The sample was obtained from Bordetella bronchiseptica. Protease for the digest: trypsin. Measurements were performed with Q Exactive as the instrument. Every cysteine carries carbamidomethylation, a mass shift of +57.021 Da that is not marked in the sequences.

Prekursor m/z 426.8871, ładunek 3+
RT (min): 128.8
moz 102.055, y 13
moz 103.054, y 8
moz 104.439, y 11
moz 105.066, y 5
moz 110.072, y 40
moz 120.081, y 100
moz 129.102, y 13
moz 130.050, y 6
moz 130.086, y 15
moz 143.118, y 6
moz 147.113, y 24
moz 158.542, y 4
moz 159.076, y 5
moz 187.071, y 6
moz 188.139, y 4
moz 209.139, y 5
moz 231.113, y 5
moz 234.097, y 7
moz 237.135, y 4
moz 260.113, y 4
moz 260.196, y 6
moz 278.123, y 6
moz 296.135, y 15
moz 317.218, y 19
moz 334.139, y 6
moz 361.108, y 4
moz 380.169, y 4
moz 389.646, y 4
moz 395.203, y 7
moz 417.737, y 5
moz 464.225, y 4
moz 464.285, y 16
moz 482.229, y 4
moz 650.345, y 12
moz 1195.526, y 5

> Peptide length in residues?
Number of residues: 12.

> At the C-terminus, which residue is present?
K = lysine.

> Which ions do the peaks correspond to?
mz,ion
147.11,y1
260.20,y2
317.22,y3
464.29,y4
650.35,y6
159.08,b2
296.14,b3
395.20,b4
129.10,y1-H2O
130.09,y1-NH3
278.12,b3-H2O
464.23,b5-H2O
187.07,internal GE
209.14,internal HV-CO
237.14,internal HV
334.14,internal FGE
102.06,imm. E
110.07,imm. H
120.08,imm. F

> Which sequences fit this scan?
GTHVSFGEFGLK (0.99)

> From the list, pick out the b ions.
b2, b3 and b4.

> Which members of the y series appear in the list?
y1, y2, y3, y4 and y6.

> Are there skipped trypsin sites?
It has none.

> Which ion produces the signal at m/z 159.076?
The ion at m/z 159.076 is b2, corresponding to the first 2 residues (GT), charge 1+.